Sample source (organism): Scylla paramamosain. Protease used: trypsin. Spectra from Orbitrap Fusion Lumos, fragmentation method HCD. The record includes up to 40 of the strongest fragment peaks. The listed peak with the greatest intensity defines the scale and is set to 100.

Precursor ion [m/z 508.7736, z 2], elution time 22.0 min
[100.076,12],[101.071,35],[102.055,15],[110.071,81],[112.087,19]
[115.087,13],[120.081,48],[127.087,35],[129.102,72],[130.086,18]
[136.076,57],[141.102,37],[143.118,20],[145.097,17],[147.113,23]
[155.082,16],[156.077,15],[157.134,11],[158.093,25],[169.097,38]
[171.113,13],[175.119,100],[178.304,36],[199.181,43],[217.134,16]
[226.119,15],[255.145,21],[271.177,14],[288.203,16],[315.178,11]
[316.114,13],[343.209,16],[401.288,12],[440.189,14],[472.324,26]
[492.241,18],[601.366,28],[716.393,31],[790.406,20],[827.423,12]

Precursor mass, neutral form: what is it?
The neutral mass is 1015.533 Da, from (m/z − 1.00728) × 2.

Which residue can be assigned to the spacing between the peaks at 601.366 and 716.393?
The gap amounts to 115.027; the matching residue is aspartate (D) at residue mass 115.027.

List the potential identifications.
ATQDEALLR
Estimated confidence: 99%

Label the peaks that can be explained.
Imm-Q: 101.071
Imm-E: 102.055
Imm-R-NH3: 112.087
a2: 145.097
b2-H2O: 155.082
y1-NH3: 158.093
y1: 175.119
y2-NH3: 271.177
y2: 288.203
int DEA: 316.114
y3: 401.288
y4: 472.324
y5: 601.366
y6: 716.393
y7-NH3: 827.423

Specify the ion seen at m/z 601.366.
m/z 601.366 is identified as y5, representing the last 5 residues (EALLR), charge 1+.

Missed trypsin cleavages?
Count: 0.